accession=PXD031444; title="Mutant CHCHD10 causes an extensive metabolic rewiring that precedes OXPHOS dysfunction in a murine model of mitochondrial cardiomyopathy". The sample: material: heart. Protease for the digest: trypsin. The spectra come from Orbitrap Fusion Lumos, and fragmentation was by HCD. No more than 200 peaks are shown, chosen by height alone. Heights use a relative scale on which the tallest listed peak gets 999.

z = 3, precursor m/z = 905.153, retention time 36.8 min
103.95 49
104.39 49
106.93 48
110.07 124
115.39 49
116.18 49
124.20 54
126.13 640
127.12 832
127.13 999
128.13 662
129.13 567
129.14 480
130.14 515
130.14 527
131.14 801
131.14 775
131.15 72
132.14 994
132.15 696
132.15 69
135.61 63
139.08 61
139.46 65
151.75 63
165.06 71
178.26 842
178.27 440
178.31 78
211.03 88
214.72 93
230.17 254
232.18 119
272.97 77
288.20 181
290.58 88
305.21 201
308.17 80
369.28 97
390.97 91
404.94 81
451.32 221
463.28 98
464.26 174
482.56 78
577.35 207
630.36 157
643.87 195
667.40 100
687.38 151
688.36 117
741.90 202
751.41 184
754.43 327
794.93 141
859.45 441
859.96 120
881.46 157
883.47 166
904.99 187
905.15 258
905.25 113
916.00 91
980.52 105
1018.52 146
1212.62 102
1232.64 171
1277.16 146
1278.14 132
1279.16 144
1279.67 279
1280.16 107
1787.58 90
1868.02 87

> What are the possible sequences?
[+304.2071]-QK[+304.2071]YEESQSELESSQ[+0.9840]K[+304.2071]
Estimated confidence: secure
Runners-up: none found

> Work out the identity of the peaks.
| m/z | ion |
|---|---|
| 126.13 | reporter |
| 127.12 | reporter |
| 127.13 | reporter |
| 128.13 | reporter |
| 129.13 | reporter |
| 129.14 | reporter |
| 130.14 | reporter |
| 130.14 | reporter |
| 131.14 | reporter |
| 131.14 | reporter |
| 131.15 | reporter |
| 132.14 | reporter |
| 132.15 | reporter |
| 132.15 | reporter |
| 305.21 | tag ion |
| 451.32 | y(1) |
| 643.87 | b(5)^2 |
| 667.40 | y(3) |
| 687.38 | b(6)^2 |
| 751.41 | b(7)^2 |
| 754.43 | y(4) |
| 794.93 | b(8)^2 |
| 859.45 | b(9)^2 |
| 859.96 | b(9)^2 isotope |
| 883.47 | y(5) |
| 905.15 | p^3 |
| 916.00 | b(10)^2 |
| 980.52 | b(11)^2 |
| 1212.62 | y(8) |

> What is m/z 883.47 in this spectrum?
At m/z 883.47 the ion is y(5), which denotes the last 5 residues (ESSQK), charge 1+.

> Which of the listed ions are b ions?
b5, b6, b7, b8, b9, b10 and b11.